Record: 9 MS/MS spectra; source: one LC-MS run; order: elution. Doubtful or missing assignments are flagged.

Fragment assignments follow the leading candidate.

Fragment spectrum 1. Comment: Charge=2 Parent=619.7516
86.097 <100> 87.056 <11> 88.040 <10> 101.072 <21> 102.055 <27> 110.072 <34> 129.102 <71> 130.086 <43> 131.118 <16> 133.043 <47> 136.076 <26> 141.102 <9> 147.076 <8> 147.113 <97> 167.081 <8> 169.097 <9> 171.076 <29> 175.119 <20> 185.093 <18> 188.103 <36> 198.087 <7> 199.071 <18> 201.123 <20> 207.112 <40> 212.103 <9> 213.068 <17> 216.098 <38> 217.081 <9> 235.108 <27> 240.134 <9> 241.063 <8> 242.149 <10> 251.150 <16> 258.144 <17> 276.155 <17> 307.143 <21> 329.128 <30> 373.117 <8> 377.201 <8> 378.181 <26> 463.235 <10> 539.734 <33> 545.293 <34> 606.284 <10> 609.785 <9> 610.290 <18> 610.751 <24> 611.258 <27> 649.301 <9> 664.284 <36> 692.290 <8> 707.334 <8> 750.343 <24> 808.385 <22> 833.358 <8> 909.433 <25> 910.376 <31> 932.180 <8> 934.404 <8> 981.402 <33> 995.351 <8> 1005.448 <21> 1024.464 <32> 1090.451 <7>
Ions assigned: 129.102: y1-H2O, 130.086: y1-NH3, 133.043: a1, 147.113: y1, 329.128: b3, 463.235: y4, 539.734: y9(2+), 610.751: prec-H2O(2+), 611.258: prec-H2O(2+) iso1, 649.301: y5, 750.343: y6, 910.376: y7, 981.402: y8
Leading candidate: C(+57.02)PAC(+57.02)TE(+57.02)GC(+57.02)VK
Probability: 0.75
Could also be: none in contention
Observed mass: 1237.489 Da

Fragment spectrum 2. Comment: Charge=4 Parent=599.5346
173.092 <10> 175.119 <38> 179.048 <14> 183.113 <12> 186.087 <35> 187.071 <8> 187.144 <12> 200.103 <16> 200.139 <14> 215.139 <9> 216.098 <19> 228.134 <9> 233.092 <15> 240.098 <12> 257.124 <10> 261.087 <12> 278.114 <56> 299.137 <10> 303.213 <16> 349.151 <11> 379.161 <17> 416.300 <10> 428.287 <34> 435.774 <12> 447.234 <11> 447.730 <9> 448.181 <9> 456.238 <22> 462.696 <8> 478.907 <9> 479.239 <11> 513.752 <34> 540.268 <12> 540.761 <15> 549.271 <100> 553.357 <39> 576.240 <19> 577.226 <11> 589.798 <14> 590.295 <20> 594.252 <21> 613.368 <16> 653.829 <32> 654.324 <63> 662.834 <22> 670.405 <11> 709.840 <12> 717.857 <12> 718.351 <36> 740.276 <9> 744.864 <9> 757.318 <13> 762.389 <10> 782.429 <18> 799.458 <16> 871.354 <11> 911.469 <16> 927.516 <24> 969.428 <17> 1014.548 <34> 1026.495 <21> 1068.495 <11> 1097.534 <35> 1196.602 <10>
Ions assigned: 175.119: y1, 186.087: int NA, 187.071: int AD, 200.103: int AQ, 200.139: y3-NH3(2+), 216.098: int NT, 228.134: int QV, 257.124: int QQ, 261.087: b2-NH3, 278.114: b2, 303.213: y2, 349.151: int YNA, 379.161: b3, 416.300: y3, 447.234: y7-H2O(2+), 447.730: y7-NH3(2+), 448.181: b4-H2O, 456.238: y7(2+), 513.752: y8(2+), 540.268: y9-H2O(2+), 540.761: y9-NH3(2+), 549.271: y9(2+), 553.357: y4, 576.240: b5-H2O, 577.226: b5-NH3, 589.798: y10-H2O(2+), 590.295: y10-NH3(2+), 594.252: b5, 653.829: y11-H2O(2+), 654.324: y11-NH3(2+), 662.834: y11(2+), 717.857: y12-H2O(2+), 718.351: y12-NH3(2+), 757.318: b6, 762.389: y13(2+), 782.429: y6, 871.354: b7, 911.469: y7, 1026.495: y8, 1097.534: y9, 1196.602: y10
Leading candidate: YNTSQYNAQQVADENDHLKR with an M+1 precursor
Probability: 0.99
Could also be: none in contention
Elemental formula: C100H152N32O37
Matched intensity: 74%
Bonds covered: 15 of 19
From protein: Ankyrin repeat protein 1 (GL50803_0016532, A0A644FAC6)
Taxon: Giardia intestinalis
Observed mass: 2394.109 Da (M+1 peak)
Order not shown by the fragments: Y1-N2, S4-Q5, A8-Q9, N15-D16

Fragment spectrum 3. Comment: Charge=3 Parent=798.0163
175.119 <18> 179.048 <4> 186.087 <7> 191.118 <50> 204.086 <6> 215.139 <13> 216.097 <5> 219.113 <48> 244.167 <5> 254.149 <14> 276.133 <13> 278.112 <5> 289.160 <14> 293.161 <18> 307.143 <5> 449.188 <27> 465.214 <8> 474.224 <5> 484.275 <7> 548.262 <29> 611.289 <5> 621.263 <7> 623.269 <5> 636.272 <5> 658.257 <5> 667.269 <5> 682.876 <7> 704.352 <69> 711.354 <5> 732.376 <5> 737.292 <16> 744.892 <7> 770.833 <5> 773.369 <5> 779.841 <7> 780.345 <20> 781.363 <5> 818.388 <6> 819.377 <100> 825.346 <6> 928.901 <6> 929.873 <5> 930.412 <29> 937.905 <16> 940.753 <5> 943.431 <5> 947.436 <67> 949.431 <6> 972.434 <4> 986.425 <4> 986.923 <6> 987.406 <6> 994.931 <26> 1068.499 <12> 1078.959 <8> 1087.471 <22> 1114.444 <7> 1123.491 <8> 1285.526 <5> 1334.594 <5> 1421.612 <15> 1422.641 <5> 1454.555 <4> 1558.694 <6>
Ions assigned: 175.119: y1, 186.087: int GQ, 191.118: a2, 219.113: b2, 276.133: b3, 289.160: y3, 449.188: y4, 474.224: y9(2+), 548.262: y5, 658.257: b12-NH3(2+), 704.352: y7, 770.833: y14-H2O(2+), 779.841: y14(2+), 819.377: y8, 928.901: y17-H2O(2+), 930.412: y9-NH3, 937.905: y17(2+), 947.436: y9, 972.434: b18(2+), 986.425: y18-NH3(2+), 986.923: y18-NH3(2+) iso1, 994.931: y18(2+), 1078.959: y20-NH3(2+), 1087.471: y20(2+), 1334.594: y12, 1421.612: y13, 1558.694: y14
Leading candidate: FAGQNGC(+57.02)VHSNC(+57.02)IQN(+0.98)GVVC(+57.02)GGR
Probability: 0.99
Could also be: none in contention
Elemental formula: C95H150N34O33S3
Precursor error: +0.2 ppm
Matched intensity: 69%
Bonds covered: 14 of 21
From protein: High cysteine membrane protein Group 1 (GL50803_0016318, A8BEV3)
Taxon: Giardia intestinalis
Observed mass: 2391.027 Da
Order not shown by the fragments: F1-A2, G6-V8, N11-I13, G16-V17

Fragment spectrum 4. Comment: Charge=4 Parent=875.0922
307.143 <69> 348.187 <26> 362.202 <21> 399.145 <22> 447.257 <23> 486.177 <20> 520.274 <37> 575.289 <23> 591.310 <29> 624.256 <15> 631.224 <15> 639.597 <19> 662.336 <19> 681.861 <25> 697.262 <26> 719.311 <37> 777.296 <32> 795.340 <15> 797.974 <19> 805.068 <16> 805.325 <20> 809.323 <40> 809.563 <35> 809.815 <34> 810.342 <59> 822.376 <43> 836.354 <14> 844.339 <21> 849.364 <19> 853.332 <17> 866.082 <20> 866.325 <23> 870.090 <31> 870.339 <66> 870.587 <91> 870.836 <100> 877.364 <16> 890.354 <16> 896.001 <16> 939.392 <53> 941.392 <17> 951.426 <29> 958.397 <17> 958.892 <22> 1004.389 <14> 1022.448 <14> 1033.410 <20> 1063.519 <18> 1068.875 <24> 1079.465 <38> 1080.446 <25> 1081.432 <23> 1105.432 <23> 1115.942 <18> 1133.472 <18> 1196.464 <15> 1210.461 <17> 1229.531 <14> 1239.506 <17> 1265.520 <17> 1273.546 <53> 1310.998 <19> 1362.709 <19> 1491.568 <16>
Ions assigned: 307.143: y2, 399.145: b3, 486.177: b4, 624.256: y10(2+), 631.224: b5-H2O, 697.262: y5, 777.296: b6, 809.323: y26(4+), 810.342: y6, 870.090: prec-H2O(4+), 870.339: prec-NH3(4+), 870.587: prec-NH3(4+) iso1, 870.836: prec-NH3(4+) iso2, 896.001: b22(3+), 939.392: y7, 958.397: y15(2+), 958.892: y15(2+) iso1, 1105.432: b9, 1115.942: y18(2+), 1133.472: y9, 1210.461: b20(2+)
Leading candidate: C(+57.02)THSYQVNDC(+57.02)AEDHC(+57.02)EEINGHELC(+57.02)TEC(+57.02)K with an M+2 precursor
Probability: 0.98
Could also be: none in contention
Elemental formula: C137H207N43O55S5
Matched intensity: 44%
Bonds covered: 14 of 27
From protein: High cysteine membrane protein VSP-like (GL50803_00115066, A8BM49)
Taxon: Giardia intestinalis
Observed mass: 3496.340 Da (M+2 peak)
Order not shown by the fragments: C1-T2, Y5-Q6, V7-D9, A11-D13, H14-I18, C24-E26, C27-K28

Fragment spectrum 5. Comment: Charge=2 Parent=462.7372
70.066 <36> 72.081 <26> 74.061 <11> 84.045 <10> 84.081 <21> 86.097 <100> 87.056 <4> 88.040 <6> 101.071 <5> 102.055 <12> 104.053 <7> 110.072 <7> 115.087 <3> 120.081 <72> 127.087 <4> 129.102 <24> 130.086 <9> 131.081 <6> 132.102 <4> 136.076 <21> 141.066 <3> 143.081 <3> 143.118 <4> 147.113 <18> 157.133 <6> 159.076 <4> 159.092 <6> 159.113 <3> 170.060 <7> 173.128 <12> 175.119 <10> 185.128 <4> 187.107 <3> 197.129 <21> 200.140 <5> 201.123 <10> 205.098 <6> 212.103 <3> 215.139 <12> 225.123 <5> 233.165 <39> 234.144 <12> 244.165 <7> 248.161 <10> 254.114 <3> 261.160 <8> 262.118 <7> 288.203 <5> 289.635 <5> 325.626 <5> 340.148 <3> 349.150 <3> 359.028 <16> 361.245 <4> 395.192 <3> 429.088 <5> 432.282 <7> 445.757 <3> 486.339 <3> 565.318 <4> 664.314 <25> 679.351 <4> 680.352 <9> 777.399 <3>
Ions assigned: 84.081: imm. K-NH3, 86.097: imm. L/I, 88.040: imm. D, 120.081: imm. F, 129.102: y1-H2O, 130.086: y1-NH3, 147.113: y1, 233.165: a2, 234.144: y2, 261.160: b2, 664.314: y6, 777.399: y7
Leading candidate: FLSIDDSK
Probability: 0.35
Could also be: none in contention
Observed mass: 923.460 Da

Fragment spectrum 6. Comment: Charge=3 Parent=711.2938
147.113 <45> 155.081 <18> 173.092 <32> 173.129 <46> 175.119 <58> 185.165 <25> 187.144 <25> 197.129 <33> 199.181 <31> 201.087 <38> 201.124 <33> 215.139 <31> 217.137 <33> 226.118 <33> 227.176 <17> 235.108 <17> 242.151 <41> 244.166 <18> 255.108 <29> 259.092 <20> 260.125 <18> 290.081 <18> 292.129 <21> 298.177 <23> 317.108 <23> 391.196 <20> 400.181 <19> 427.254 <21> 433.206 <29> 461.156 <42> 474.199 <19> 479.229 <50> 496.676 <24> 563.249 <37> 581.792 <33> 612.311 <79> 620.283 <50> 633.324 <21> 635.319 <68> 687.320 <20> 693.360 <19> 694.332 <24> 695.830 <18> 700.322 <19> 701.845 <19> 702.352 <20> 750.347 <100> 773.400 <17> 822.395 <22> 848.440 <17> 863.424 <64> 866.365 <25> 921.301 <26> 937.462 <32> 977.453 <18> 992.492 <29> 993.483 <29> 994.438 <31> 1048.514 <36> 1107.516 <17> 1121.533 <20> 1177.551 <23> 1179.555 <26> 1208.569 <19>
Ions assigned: 147.113: y1, 201.124: y2-NH3, 290.081: b2, 479.229: y4, 635.319: y6, 750.347: y7, 863.424: y8, 921.301: b8-H2O
Leading candidate: C(+57.02)ETC(+57.02)DTATAEEIDGVC(+57.02)TAK with an M+1 precursor
Probability: 0.90
Could also be: none in contention
Elemental formula: C82H135N23O37S3
Matched intensity: 21%
Bonds covered: 6 of 18
From protein: High cysteine membrane protein EGF-like (GL50803_00137727, A8BNN0)
Taxon: Giardia intestinalis
Observed mass: 2130.860 Da (M+1 peak)
Order not shown by the fragments: C1-E2, T3-E11, G14-V15, C16-A18

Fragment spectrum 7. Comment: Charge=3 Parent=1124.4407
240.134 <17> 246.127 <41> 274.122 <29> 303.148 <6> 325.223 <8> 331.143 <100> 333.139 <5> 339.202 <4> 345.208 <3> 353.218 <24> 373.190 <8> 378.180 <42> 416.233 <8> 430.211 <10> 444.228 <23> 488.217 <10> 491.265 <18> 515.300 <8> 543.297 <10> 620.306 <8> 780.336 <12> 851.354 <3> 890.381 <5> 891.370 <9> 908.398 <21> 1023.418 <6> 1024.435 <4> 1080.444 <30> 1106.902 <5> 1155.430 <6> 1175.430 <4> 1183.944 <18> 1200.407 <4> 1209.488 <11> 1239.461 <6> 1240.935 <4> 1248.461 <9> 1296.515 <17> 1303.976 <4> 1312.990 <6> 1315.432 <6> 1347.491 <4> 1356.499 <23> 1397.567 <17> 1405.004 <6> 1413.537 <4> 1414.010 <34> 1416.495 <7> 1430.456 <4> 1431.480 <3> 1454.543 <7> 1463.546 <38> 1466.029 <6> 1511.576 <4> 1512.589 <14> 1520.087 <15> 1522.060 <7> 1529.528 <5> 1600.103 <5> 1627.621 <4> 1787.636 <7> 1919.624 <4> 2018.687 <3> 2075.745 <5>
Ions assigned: 246.127: int IC(+57.02)-CO, 274.122: int IC(+57.02), 303.148: a3, 331.143: b3, 373.190: int C(+57.02)IV, 378.180: y3, 416.233: a4, 444.228: b4, 488.217: int C(+57.02)IVD, 491.265: y4, 515.300: a5, 543.297: b5, 620.306: y5, 780.336: y6, 890.381: y7-H2O, 891.370: y7-NH3, 908.398: y7, 1023.418: y8, 1080.444: y9, 1106.902: y18(2+), 1155.430: y19(2+), 1175.430: y20-NH3(2+), 1183.944: y20(2+), 1209.488: y10, 1239.461: y21-H2O(2+), 1248.461: y21(2+), 1296.515: y11, 1303.976: y22-H2O(2+), 1312.990: y22(2+), 1347.491: y23-H2O(2+), 1356.499: y23(2+), 1397.567: y12, 1405.004: y24-H2O(2+), 1414.010: y24(2+), 1454.543: y25-H2O(2+), 1463.546: y25(2+), 1511.576: y26-NH3(2+), 1512.589: y13, 1520.087: y26(2+), 1600.103: y27(2+), 1627.621: y14, 1787.636: y15, 2075.745: y17
Leading candidate: GIC(+57.02)IVDSEEGPHC(+57.02)QC(+57.02)DDTSEGDQC(+57.02)EIC(+57.02)AK with an M+2 precursor
Probability: 0.99
Could also be: none in contention
Elemental formula: C130H205N39O56S5
Matched intensity: 83%
Bonds covered: 24 of 28
From protein: Tenascin-like protein (GL50803_008687, A8BWN3)
Taxon: Giardia intestinalis
Observed mass: 3370.300 Da (M+2 peak)
Order not shown by the fragments: G1-I2, C13-Q14, C27-K29

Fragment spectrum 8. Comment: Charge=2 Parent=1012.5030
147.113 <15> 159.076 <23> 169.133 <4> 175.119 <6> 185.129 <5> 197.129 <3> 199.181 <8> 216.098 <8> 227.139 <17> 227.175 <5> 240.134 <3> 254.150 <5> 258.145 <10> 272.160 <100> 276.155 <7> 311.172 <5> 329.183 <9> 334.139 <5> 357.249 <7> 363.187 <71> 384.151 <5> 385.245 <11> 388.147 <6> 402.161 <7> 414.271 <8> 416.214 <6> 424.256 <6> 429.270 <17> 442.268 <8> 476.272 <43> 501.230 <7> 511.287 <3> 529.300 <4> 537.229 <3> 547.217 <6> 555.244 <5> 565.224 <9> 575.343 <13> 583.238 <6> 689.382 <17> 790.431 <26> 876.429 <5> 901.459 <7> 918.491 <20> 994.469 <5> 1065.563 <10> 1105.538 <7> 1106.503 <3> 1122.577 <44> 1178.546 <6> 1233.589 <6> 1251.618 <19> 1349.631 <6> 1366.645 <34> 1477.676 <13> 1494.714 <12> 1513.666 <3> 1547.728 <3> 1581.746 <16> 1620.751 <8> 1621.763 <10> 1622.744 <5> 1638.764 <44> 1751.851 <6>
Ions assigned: 147.113: y1, 159.076: b2, 185.129: int AL, 199.181: int LL-CO, 216.098: int SQ, 227.175: int LL, 254.150: b3-H2O, 258.145: y2-H2O, 272.160: b3, 276.155: y2, 334.139: int EGF, 357.249: a4, 363.187: y3, 385.245: b4, 388.147: int GSQD, 414.271: a5, 424.256: b5-H2O, 442.268: b5, 476.272: y4, 511.287: b6-H2O, 529.300: b6, 575.343: y5, 689.382: y6, 790.431: y7, 876.429: y16(2+), 901.459: y8-NH3, 918.491: y8, 1065.563: y9, 1122.577: y10, 1233.589: b12, 1251.618: y11, 1349.631: y12-NH3, 1366.645: y12, 1477.676: y13-NH3, 1494.714: y13, 1547.728: b15, 1581.746: y14, 1620.751: y15-H2O, 1621.763: y15-NH3, 1638.764: y15, 1751.851: y16
Leading candidate: SALLGSQDEGFQTNVISEK with an M+1 precursor
Probability: 0.99
Could also be: none in contention
Elemental formula: C86H139N23O33
Matched intensity: 82%
Bonds covered: 17 of 18
From protein: Uncharacterized protein (GL50803_007233, A8BIM7)
Taxon: Giardia intestinalis
Observed mass: 2022.991 Da (M+1 peak)
Order not shown by the fragments: S1-A2

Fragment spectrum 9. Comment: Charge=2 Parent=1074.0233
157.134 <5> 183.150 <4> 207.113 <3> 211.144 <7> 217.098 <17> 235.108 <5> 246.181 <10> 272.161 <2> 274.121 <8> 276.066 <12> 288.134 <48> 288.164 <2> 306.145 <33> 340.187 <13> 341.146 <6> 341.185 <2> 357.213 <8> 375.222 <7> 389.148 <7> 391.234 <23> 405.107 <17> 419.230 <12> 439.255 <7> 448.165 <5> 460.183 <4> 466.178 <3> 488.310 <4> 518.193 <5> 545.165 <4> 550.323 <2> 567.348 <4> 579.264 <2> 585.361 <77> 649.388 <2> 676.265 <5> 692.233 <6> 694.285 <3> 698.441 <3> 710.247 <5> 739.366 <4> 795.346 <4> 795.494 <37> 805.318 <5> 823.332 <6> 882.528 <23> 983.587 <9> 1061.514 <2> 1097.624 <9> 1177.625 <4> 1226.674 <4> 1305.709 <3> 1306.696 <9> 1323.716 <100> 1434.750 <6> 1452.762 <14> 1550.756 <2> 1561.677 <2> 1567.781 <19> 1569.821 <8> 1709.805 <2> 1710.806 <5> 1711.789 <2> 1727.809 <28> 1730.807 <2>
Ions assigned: 183.150: int PL-CO, 207.113: a2, 211.144: int PL, 217.098: b2-H2O, 235.108: b2, 246.181: y2, 272.161: int SAI, 274.121: int IC(+57.02), 276.066: int C(+57.02)D, 288.134: b3-H2O, 306.145: b3, 340.187: int PLE, 341.146: int PEN, 357.213: y3-H2O, 375.222: y3, 389.148: int IC(+57.02)D, 391.234: a4, 405.107: int C(+57.02)DE, 419.230: b4, 439.255: int PLEV, 460.183: int AIC(+57.02)D, 488.310: y4, 518.193: int IC(+57.02)DE, 550.323: int PLPLE, 567.348: y5-H2O, 579.264: b5, 585.361: y5, 649.388: int PLPLEV, 676.265: b6-H2O, 694.285: b6, 698.441: y6, 795.494: y7, 805.318: b7-H2O, 823.332: b7, 882.528: y8, 983.587: y9, 1097.624: y10, 1226.674: y11, 1305.709: y12-H2O, 1306.696: y12-NH3, 1323.716: y12, 1434.750: y13-H2O, 1452.762: y13, 1550.756: y14-NH3, 1561.677: b14, 1567.781: y14, 1709.805: y15-H2O, 1710.806: y15-NH3, 1727.809: y15
Leading candidate: FSAIC(+57.02)DEPENTSPLPLEVK with an M+1 precursor
Probability: 0.99
Could also be: none in contention
Elemental formula: C94H148N22O33S
Matched intensity: 91%
Bonds covered: 16 of 18
From protein: Uncharacterized protein (GL50803_0016068, A8BHC2)
Taxon: Giardia intestinalis
Observed mass: 2146.032 Da (M+1 peak)
Order not shown by the fragments: F1-S2, V18-K19

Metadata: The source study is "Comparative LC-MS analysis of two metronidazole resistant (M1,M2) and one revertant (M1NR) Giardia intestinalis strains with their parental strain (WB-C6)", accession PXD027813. The sample was obtained from Giardia lamblia ATCC 50803. Trophozoites grown to 80% confluence in TYI-S-33, PBS-washed pellets lysed in octyl glucopyranoside/6 M urea, reduced, alkylated, on-filter trypsin digest; label-free 150 min C18 reversed-phase gradient on Q Exactive Plus Orbitrap. Sample conditions: material: trophozoite cells; medium: TYI-S-33; strain: WB-C6; genotype: parental, metronidazole sensitive. Cleavage enzyme: trypsin. Instrument: Q Exactive Plus; fragmentation: HCD.